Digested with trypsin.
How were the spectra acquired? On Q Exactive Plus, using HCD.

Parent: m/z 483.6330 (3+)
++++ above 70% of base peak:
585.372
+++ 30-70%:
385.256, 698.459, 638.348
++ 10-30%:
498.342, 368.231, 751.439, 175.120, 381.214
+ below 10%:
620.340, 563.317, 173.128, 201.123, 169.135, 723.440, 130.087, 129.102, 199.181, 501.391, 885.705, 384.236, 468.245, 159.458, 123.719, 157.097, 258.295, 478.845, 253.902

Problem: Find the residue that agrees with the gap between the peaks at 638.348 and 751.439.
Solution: Gap 113.091: leucine or isoleucine (L/I), residue mass 113.084.

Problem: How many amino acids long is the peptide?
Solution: Peptide length = 14 residues.

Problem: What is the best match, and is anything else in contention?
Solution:
1. PSPVSLGLLSLPLR: near certain

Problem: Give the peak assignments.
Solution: 175.120 = y1 +R, 385.256 = y3 +PL, 498.342 = y4 +L, 585.372 = y5 +S, 698.459 = y6 +L, 381.214 = b4, 468.245 = b5 +S, 638.348 = b7 +LG, 751.439 = b8 +L, 368.231 = y3-NH3, 563.317 = b6-H2O, 620.340 = b7-H2O, 157.097 = a2, 723.440 = a8, 173.128 = SL-CO internal, 201.123 = SL internal

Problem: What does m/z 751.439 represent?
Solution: The peak at m/z 751.439 belongs to b8, i.e. the first 8 residues (PSPVSLGL), charge 1+.

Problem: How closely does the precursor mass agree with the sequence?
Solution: Compared with the calculated m/z (483.6327), the error amounts to +0.6 ppm.

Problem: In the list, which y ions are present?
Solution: y1, y3, y4, y5 and y6.

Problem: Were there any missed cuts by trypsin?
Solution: Zero missed sites.